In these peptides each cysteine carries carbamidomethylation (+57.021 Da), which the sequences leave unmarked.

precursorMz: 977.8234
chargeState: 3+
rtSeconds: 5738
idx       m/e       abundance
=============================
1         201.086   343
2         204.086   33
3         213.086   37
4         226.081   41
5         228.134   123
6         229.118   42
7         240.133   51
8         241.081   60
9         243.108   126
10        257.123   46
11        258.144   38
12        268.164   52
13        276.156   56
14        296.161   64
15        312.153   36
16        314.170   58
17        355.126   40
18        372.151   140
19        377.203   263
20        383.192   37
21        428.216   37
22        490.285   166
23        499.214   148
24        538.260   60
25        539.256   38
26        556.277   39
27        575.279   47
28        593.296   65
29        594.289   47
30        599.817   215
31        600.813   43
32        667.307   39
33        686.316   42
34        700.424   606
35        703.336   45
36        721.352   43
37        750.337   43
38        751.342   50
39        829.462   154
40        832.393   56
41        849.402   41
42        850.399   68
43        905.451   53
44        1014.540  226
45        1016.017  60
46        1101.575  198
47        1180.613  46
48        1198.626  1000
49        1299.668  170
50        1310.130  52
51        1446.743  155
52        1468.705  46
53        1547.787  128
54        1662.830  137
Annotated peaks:
  276.156 y2
  377.203 y3
  490.285 y4
  700.424 y6
  829.462 y7
  1014.540 y9
  1101.575 y10
  1198.626 y11
  599.817 y11^2+
  1299.668 y12
  1446.743 y13
  1547.787 y14
  1662.830 y15
  201.086 b2
  314.170 b3
  428.216 b4
  556.277 b5
  258.144 y2-18
  1180.613 y11-18
  296.161 b3-18
  538.260 b5-18
  667.307 b6-18
  1468.705 b13-17
  228.134 internal-IN
  243.108 internal-NQ
  257.123 internal-QQ
  372.151 internal-NQE
  499.214 internal-PSGQE
Proposed sequence: EAINQETVQQKDTFTPSGQEPILTEK
Estimated probability: 0.99
Modified residues: none
Chemical formula: C126H203N33O47
Calculated monoisotopic mass: 2930.4509 Da
Precursor error: -0.9 ppm
Bond coverage: 16 of 25
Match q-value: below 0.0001
Measured neutral mass: 2930.448 Da

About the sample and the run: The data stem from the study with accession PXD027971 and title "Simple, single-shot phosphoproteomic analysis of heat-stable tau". Species in the dataset: Macaca mulatta and Rattus norvegicus. The protein sample was treated with trypsin for digestion. Acquisition instrument: Q Exactive.